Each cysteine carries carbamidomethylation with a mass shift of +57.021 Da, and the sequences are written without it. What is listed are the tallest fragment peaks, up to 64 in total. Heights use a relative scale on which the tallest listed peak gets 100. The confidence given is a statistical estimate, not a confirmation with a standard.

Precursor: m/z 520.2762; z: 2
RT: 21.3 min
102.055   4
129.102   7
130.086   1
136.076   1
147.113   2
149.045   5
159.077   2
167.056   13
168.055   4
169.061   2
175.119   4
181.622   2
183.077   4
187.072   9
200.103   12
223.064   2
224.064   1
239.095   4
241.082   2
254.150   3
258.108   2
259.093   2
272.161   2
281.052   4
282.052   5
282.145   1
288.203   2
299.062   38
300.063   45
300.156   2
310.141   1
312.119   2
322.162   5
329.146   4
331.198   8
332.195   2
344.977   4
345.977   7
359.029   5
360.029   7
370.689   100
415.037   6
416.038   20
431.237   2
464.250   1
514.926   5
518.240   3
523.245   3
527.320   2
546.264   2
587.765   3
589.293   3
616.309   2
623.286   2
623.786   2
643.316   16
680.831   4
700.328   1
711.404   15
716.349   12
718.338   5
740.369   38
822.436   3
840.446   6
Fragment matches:
  147.113 y1+
  331.198 y3+
  527.320 y5+
  711.404 y7+
  840.446 y8+
  200.103 b2+
  329.146 b3+
  129.102 y1-H2O+
  130.086 y1-NH3+
  822.436 y8-H2O+
  183.077 b2-NH3+
  312.119 b3-NH3+
  102.055 imm(E)
Proposed peptide: AQEPSPVPSK
P(correct): 90%
Formula: C45H74N12O16
Calculated monoisotopic mass: 1038.5346 Da
Error: +3.1 ppm
Intensity explained: 15%
Order not fixed by the main ion series: A1-Q2, P4-S5, P6-V7, P8-S9

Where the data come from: The sample was sourced from Cricetulus griseus. The sample: strain: CHO-K1GS (non-antibody producing); material: cell pellet; medium: CD FortiCHO with 4 mM L-glutamine; treatment: cycloheximide before harvest; dose: 100 µg/ml for 5 min; time: 96 h (exponential phase). enzyme=trypsin. The peptide ions were fragmented by HCD; the mass spectrometer was Orbitrap Eclipse.